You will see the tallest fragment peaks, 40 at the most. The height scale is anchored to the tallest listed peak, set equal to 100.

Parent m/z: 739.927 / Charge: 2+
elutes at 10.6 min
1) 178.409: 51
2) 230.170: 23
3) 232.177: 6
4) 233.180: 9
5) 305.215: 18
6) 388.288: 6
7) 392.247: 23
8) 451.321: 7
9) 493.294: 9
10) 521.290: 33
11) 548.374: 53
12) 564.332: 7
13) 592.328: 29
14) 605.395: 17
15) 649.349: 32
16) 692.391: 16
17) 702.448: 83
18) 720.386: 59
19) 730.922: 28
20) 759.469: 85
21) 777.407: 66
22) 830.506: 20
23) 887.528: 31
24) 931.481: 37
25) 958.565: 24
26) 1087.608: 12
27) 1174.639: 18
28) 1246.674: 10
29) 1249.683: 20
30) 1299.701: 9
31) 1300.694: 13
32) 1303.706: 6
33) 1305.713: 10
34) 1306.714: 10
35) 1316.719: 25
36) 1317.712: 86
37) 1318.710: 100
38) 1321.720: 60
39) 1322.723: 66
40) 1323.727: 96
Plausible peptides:
  (+304.21)-SEAGAGPGPK(+304.21) (prob. 0.99)
Theoretical neutral mass: 1477.8386 Da; Matched intensity: 52%; Bond coverage: 9 of 9; Source protein: Immortalization up-regulated protein (IMUP, Q9GZP8); Residues: 37-46
Marked peaks:
intact tag 305.22
b1 392.25
y1 451.32
a2 493.29
b2 521.29
y2 548.37
a3 564.33
b3 592.33
y3 605.40
b4 649.35
a5 692.39
y4 702.45
b5 720.39
precursor-H2O²⁺ 730.92
y5 759.47
b6 777.41
y6 830.51
y7 887.53
b8 931.48
y8 958.57
y9 1087.61

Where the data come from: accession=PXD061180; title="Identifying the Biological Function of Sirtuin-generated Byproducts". The sample was taken from Homo sapiens. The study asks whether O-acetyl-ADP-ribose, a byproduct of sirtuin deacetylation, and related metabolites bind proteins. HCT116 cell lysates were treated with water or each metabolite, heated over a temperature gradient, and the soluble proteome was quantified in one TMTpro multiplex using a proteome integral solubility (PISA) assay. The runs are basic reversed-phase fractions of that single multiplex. Recorded for this sample: strain: HCT116; material: cell lysate; extract: soluble fraction after 48-58 °C heat gradient; multiplexed treatments: water control, O-acetyl-ADP-ribose, ADP-ribose, nicotinamide, NAD, AMP (1 mM each). The enzyme used for digestion was trypsin. The instrument in this experiment was Orbitrap Fusion Lumos; ions were fragmented by HCD.